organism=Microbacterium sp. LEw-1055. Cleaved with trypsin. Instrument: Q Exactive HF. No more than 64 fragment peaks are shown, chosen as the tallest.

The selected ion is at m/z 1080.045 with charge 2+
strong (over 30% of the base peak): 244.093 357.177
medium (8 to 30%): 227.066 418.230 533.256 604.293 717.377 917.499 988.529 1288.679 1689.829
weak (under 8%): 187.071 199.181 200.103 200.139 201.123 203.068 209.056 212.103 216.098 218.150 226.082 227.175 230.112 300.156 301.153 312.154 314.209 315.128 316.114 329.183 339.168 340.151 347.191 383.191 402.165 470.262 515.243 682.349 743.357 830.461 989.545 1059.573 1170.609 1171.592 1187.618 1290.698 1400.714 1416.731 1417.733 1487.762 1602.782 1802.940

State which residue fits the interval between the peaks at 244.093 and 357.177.
Here the gap is 113.084, a match for leucine or isoleucine (L/I) with its residue mass of 113.084.

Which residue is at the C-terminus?
Lysine, symbol K.

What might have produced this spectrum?
DQLISDAQTQAASILADAEAK [secure]

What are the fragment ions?
* 218.150 = y2
* 347.191 = y3
* 418.230 = y4
* 533.256 = y5
* 604.293 = y6
* 717.377 = y7
* 830.461 = y8
* 917.499 = y9
* 988.529 = y10
* 1059.573 = y11
* 1187.618 = y12
* 1288.679 = y13
* 1416.731 = y14
* 1487.762 = y15
* 1602.782 = y16
* 1689.829 = y17
* 244.093 = b2
* 357.177 = b3
* 470.262 = b4
* 743.357 = b7
* 200.139 = y2-H2O
* 201.123 = y2-NH3
* 515.243 = y5-H2O
* 1170.609 = y12-NH3
* 226.082 = b2-H2O
* 227.066 = b2-NH3
* 339.168 = b3-H2O
* 340.151 = b3-NH3
* 216.098 = a2
* 329.183 = a3
* 187.071 = DA internal
* 199.181 = LI-CO internal
* 200.103 = AQ internal
* 203.068 = SD internal
* 212.103 = QT-H2O internal
* 227.175 = LI internal
* 230.112 = QT internal
* 300.156 = LAD internal
* 301.153 = AQT internal
* 314.209 = LIS internal
* 315.128 = DAQ internal
* 316.114 = DAE internal
* 402.165 = SDAQ internal
* 1417.733 = y14 M+1